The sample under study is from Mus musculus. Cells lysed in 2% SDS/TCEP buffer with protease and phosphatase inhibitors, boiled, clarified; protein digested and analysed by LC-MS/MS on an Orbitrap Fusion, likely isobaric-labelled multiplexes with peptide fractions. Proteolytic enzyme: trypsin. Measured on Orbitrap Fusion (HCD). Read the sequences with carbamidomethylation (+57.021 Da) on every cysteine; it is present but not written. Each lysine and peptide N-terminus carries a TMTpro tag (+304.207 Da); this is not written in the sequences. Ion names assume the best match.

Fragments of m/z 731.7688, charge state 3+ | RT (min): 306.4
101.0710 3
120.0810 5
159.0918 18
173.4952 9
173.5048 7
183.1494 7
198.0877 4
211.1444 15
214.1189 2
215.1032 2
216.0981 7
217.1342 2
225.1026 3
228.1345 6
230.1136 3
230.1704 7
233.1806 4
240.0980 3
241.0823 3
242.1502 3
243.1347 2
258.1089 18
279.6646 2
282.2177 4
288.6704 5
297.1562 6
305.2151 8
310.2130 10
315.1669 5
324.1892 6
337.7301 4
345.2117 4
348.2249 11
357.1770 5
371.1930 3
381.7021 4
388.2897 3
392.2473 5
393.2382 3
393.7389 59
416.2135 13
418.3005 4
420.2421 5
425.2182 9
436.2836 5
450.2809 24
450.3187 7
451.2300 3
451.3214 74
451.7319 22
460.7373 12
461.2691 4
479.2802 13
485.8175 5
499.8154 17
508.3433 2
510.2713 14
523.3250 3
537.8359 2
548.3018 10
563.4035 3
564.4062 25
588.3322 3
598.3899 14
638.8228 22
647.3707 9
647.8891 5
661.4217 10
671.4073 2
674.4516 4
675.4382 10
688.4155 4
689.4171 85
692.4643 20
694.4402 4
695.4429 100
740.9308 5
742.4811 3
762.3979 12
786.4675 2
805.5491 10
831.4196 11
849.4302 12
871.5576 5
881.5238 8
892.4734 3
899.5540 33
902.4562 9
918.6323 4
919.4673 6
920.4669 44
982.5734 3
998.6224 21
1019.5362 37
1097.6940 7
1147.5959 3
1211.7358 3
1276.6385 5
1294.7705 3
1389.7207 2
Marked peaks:
ion	m/z
y1	451.3214
y2	598.3899
y3	695.4429
y3²⁺	348.2249
y4	881.5238
y5	982.5734
b1	392.2473
b2	479.2802
b4	689.4171
b5	786.4675
b6	899.5540
b7	998.6224
b8	1097.6940
b9	1211.7358
b2-H2O	461.2691
b4-H2O	671.4073
a4	661.4217
a6	871.5576
VNT-H2O internal	297.1562
PLV internal	310.2130
VNT internal	315.1669
PLVVN internal	523.3250
imm(F)	120.0810
imm(W)	159.0918
whole tag	305.2151
Call: SSPLPLVVNTWPFK, very strong, 99%
Elemental formula: C93[13C]14H167N19[15N]4O25; Intensity explained: 41%; Backbone bonds with an ion: 12 of 13; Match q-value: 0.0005; Protein match: N(4)-(beta-N-acetylglucosaminyl)-L-asparaginase (Aga, Q64191); Specificity: one end was not made by the enzyme